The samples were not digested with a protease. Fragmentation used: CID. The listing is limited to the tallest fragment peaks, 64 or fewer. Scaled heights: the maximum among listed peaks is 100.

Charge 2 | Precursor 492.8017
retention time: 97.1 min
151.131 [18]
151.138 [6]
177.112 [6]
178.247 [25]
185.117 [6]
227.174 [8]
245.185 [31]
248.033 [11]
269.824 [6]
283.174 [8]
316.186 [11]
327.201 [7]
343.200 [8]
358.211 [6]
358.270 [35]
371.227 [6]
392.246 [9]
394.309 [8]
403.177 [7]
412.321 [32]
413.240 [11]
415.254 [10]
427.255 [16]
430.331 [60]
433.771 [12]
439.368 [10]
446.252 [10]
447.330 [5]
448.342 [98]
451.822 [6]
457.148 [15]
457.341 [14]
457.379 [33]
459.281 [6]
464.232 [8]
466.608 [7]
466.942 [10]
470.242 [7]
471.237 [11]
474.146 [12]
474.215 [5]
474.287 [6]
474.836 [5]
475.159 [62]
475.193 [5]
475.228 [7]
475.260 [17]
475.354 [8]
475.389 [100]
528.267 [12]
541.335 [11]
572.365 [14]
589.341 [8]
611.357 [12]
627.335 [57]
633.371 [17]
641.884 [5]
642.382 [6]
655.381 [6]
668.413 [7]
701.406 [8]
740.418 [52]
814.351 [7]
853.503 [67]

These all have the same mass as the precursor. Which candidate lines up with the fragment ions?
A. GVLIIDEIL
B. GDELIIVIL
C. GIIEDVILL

Candidate C, GIIEDVILL. Ion types: b and y; matched: 3 for A, 5 for B and 10 for C.

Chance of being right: 95%
What each peak is: y2-18 = 227.174, y2 = 245.185, y3 = 358.270, b4 = 413.240, y4 = 457.341, b5 = 528.267, y5 = 572.365, b6 = 627.335, y6 = 701.406, b7 = 740.418, b8 = 853.503